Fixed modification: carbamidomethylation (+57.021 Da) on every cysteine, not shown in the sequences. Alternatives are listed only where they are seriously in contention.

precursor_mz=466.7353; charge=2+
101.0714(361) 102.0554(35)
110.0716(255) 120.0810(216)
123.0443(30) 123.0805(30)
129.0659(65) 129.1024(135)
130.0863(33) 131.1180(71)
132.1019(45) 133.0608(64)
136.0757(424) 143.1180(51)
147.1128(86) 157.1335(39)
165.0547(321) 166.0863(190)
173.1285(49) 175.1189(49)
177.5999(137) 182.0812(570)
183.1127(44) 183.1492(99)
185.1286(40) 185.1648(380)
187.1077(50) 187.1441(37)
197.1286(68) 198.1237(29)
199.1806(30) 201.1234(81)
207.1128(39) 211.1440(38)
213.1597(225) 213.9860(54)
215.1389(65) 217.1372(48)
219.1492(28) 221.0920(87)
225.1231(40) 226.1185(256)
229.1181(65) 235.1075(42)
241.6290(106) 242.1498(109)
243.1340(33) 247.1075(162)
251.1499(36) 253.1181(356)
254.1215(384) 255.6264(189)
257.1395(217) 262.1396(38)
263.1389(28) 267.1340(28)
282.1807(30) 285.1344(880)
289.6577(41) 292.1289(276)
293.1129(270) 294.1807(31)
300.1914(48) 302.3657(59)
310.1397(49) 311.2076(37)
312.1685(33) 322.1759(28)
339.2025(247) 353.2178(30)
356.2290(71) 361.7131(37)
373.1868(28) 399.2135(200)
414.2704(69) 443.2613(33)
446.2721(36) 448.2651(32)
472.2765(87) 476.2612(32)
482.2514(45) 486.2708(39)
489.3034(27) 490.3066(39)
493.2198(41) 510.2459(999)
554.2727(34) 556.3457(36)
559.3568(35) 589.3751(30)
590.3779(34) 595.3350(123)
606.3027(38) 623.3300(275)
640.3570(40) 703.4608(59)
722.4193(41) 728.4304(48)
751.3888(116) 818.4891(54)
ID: HFPQLQY (prob. 0.75)
Annotation: 101.07 (imm Q), 110.07 (imm H), 120.08 (imm F), 136.08 (imm Y), 182.08 (y1), 255.63 (b4++), 257.14 (a2), 285.13 (b2), 292.13 (y2-H2O), 293.11 (y2-NH3), 310.14 (y2), 312.17 (b5++), 339.20 (PQL internal), 373.19 (FPQ internal), 482.25 (a4), 486.27 (FPQL internal), 493.22 (b4-NH3), 510.25 (b4), 595.34 (a5), 606.30 (b5-NH3), 623.33 (b5), 751.39 (b6)

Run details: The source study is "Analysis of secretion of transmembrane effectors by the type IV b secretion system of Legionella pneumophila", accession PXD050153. The sample analysed here came from Legionella pneumophila. Proteins were subjected to digestion with trypsin. Instrument: Q Exactive; fragmentation: HCD.